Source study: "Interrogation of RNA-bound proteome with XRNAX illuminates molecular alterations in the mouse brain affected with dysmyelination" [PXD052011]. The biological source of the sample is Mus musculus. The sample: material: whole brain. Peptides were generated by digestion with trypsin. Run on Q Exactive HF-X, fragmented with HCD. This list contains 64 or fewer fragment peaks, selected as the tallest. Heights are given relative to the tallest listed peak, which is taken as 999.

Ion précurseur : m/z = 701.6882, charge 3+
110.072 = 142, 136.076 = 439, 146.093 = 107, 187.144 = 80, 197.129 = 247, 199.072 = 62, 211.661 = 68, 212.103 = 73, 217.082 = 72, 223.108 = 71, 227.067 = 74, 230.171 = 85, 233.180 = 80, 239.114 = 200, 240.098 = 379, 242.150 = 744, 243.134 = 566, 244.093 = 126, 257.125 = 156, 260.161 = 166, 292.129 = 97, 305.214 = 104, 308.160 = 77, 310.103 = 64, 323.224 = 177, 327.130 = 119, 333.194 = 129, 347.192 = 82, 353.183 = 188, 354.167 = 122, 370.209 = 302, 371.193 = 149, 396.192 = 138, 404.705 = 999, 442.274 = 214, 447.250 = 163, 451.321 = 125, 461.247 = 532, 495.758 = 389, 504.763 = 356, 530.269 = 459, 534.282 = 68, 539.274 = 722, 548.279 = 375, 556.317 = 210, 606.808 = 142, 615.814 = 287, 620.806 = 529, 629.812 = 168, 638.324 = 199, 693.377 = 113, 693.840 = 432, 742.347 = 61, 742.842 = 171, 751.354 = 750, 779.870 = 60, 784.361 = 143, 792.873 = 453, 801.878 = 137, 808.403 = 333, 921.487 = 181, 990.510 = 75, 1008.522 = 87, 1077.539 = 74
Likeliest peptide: [+304.2071]-HNHDLSSYQDTIQQL [high]
Monoisotopic mass: 2102.0353 Da | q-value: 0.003 | Taxon: Mus musculus | Observed mass: 2102.043 Da | Termini: one end was not made by the enzyme | Order not shown by the fragments: I12-Q13, Q14-L15
Identified fragments:
110.072 = 142 <imm(H)>, 136.076 = 439 <imm(Y)>, 146.093 = 107 <unknown>, 187.144 = 80 <unknown>, 197.129 = 247 <unknown>, 199.072 = 62 <DT-H2O internal>, 211.661 = 68 <unknown>, 212.103 = 73 <unknown>, 217.082 = 72 <DT internal>, 223.108 = 71 <unknown>, 227.067 = 74 <unknown>, 230.171 = 85 <unknown>, 233.180 = 80 <unknown>, 239.114 = 200 <unknown>, 240.098 = 379 <unknown>, 242.150 = 744 <y2-H2O+>, 243.134 = 566 <y2-NH3+>, 244.093 = 126 <QD internal>, 257.125 = 156 <QQ internal>, 260.161 = 166 <y2+>, 292.129 = 97 <YQ internal>, 305.214 = 104 <tag ion>, 308.160 = 77 <unknown>, 310.103 = 64 <unknown>, 323.224 = 177 <unknown>, 327.130 = 119 <unknown>, 333.194 = 129 <unknown>, 347.192 = 82 <b3++>, 353.183 = 188 <unknown>, 354.167 = 122 <unknown>, 370.209 = 302 <y3-H2O+>, 371.193 = 149 <y3-NH3+>, 396.192 = 138 <b4-NH3++>, 404.705 = 999 <b4++>, 442.274 = 214 <b1+>, 447.250 = 163 <unknown>, 451.321 = 125 <unknown>, 461.247 = 532 <b5++>, 495.758 = 389 <b6-H2O++>, 504.763 = 356 <b6++>, 530.269 = 459 <unknown>, 534.282 = 68 <unknown>, 539.274 = 722 <b7-H2O++>, 548.279 = 375 <b7++>, 556.317 = 210 <b2+>, 606.808 = 142 <unknown>, 615.814 = 287 <unknown>, 620.806 = 529 <b8-H2O++>, 629.812 = 168 <b8++>, 638.324 = 199 <unknown>, 693.377 = 113 <b3+>, 693.840 = 432 <b9++>, 742.347 = 61 <b10-H2O++>, 742.842 = 171 <b10-NH3++>, 751.354 = 750 <b10++>, 779.870 = 60 <unknown>, 784.361 = 143 <unknown>, 792.873 = 453 <b11-H2O++>, 801.878 = 137 <b11++>, 808.403 = 333 <b4+>, 921.487 = 181 <b5+>, 990.510 = 75 <b6-H2O+>, 1008.522 = 87 <b6+>, 1077.539 = 74 <b7-H2O+>